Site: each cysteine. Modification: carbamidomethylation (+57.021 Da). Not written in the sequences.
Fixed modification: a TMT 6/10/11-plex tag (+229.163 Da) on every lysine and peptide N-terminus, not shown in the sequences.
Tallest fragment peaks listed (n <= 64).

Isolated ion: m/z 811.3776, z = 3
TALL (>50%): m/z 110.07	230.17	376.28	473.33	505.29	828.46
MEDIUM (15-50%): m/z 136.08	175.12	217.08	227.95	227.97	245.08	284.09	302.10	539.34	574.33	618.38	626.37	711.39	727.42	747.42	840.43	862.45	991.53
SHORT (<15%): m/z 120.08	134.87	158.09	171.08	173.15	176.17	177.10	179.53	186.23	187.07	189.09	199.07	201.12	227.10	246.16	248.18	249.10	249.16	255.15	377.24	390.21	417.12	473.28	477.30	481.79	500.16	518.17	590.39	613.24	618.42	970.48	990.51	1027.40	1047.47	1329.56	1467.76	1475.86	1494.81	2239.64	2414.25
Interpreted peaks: 175.12 is y1 +R | 246.16 is y2 +A | 473.28 is y4 +QV | 574.33 is y5 +T | 711.39 is y6 +H | 840.43 is y7 +E | 377.24 is b1 +F | 505.29 is b2 +Q | 618.38 is b3 +L | 747.42 is b4 +E | 862.45 is b5 +D | 990.51 is b6 +Q | 158.09 is y1-NH3 | 477.30 is a2 | 590.39 is a3 | 110.07 is imm H | 120.08 is imm F | 230.17 is whole tag
Likeliest peptide: FQLEDQNDDEEEHTQVAR, probability 99%
Mods: only the fixed ones
Molecular formula: C98[13C]4H155N28[15N]O40
Error: +0.8 ppm
Explained intensity: 38%
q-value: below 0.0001
Protein: RT08049p (Dmel\CG14421, Q9W4U6)
Protein positions: 130-147

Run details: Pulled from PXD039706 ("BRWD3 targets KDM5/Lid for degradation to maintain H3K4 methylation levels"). This one is from Drosophila melanogaster. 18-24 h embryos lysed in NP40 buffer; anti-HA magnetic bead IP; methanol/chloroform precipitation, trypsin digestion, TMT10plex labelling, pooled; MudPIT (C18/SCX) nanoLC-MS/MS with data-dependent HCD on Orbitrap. Sample conditions: material: embryos; time: 18-24 h after egg laying; extract: anti-HA immunoprecipitation; mixed conditions: BRWD3-HA IP and Oregon-R control IP, 3 replicates each. Digestion protease: trypsin. Setup: Orbitrap Fusion, HCD.